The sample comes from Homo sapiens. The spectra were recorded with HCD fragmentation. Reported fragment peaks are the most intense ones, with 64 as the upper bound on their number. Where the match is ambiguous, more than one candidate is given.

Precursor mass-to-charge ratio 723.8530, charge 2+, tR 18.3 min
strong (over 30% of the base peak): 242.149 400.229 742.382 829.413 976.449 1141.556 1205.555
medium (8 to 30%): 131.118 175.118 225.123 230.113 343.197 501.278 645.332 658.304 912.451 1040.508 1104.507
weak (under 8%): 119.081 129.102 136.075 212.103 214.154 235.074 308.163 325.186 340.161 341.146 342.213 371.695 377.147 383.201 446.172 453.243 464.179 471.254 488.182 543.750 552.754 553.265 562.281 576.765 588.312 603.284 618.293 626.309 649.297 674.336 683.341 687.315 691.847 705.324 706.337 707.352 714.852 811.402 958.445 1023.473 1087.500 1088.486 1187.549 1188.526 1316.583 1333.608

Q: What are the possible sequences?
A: LQTQM[Oxidation]SPGSTPQR, probability 0.99

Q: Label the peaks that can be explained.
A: 742.382 (y7), 829.413 (y8), 1205.555 (y11), 242.149 (b2), 400.229 (y3), 976.449 (y9), 1141.556 (y11-64), 1104.507 (y10), 230.113 (internal-QT), 912.451 (y9-64), 225.123 (b2-17), 501.278 (y4), 343.197 (b3), 658.304 (y12-18^2), 1040.508 (y10-64), 645.332 (y6), 175.118 (y1), 714.852 (precursor-18^2), 377.147 (internal-TQM[Oxidation]), 603.284 (y11^2), 588.312 (y5), 214.154 (a2), 464.179 (internal-TQM[Oxidation]S), 543.750 (y10-18^2), 371.695 (y7^2), 811.402 (y8-18), 383.201 (y3-17), 325.186 (b3-18), 618.293 (b5), 1188.526 (y11-17), 1187.549 (y11-18), 212.103 (internal-QT-18), 471.254 (b4), 552.754 (y10^2), 235.074 (internal-M[Oxidation]S), 453.243 (b4-18), 687.315 (b6-18), 705.324 (b6), 1316.583 (y12-17), 958.445 (y9-18), 1333.608 (y12)

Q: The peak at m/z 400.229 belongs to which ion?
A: That's y3 at m/z 400.229, in other words the last 3 residues (PQR), charge 1+.